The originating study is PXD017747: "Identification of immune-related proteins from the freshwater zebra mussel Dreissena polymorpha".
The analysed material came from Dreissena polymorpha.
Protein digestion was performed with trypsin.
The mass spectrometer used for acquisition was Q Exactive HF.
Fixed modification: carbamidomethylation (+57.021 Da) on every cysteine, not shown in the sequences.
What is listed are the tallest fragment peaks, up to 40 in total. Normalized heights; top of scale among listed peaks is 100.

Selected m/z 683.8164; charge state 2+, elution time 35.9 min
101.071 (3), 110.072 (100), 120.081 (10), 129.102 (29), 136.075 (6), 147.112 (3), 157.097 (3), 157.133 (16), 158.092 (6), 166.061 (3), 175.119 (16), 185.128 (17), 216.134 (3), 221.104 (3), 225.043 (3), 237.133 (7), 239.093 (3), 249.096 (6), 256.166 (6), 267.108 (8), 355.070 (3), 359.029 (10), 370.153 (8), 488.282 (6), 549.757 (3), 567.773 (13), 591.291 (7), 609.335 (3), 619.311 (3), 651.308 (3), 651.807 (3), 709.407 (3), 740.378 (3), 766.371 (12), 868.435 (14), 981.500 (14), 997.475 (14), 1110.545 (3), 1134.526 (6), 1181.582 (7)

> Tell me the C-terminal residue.
R = arginine.

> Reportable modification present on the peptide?
No reportable modification.

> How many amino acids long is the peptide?
It contains 11 residues.

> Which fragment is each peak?
101.071 [immonium Q]; 110.072 [immonium H]; 120.081 [immonium F]; 158.092 [y1-NH3]; 175.119 [y1]; 249.096 [int HE-H2O]; 267.108 [int HE]; 370.153 [b3]; 567.773 [y9 2+]; 609.335 [y5]; 740.378 [y6]; 868.435 [y7]; 997.475 [y8]; 1134.526 [y9]

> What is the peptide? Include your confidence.
TMHEQMFVTSR [99%]